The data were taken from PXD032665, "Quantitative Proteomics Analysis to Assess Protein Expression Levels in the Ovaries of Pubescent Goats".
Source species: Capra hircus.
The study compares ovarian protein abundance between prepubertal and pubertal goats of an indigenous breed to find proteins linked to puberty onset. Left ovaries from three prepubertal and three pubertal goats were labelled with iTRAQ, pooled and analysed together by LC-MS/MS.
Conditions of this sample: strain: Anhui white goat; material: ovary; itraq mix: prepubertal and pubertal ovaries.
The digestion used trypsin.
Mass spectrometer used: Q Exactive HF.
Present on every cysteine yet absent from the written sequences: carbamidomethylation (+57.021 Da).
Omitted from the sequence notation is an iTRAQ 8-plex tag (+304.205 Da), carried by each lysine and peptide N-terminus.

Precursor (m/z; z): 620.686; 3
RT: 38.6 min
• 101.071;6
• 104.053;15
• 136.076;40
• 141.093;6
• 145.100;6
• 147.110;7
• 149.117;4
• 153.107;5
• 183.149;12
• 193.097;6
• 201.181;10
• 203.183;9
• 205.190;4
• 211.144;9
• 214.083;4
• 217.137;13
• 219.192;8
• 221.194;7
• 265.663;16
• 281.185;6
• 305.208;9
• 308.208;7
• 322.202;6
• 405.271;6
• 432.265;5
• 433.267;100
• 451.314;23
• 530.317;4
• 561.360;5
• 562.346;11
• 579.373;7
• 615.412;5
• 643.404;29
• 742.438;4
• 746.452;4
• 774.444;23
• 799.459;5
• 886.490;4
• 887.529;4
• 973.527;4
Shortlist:
1) QPLMLSSGYQK | 99%
PTMs: only the fixed ones
Calculated mass: 1859.0436 Da
Backbone bonds with an ion: 10 of 10
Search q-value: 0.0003
Neutral mass: 1859.036 Da
What each peak is:
433.267: b1
136.076: imm Y
643.404: b3
451.314: y1
774.444: b4
104.053: imm M
183.149: internal PL-CO
562.346: y2-NH3
211.144: internal PL
579.373: y2
101.071: imm Q
405.271: a1
561.360: y2-H2O
615.412: a3
799.459: y4
973.527: y6
742.438: y3
886.490: y5
887.529: b5
746.452: a4
530.317: b2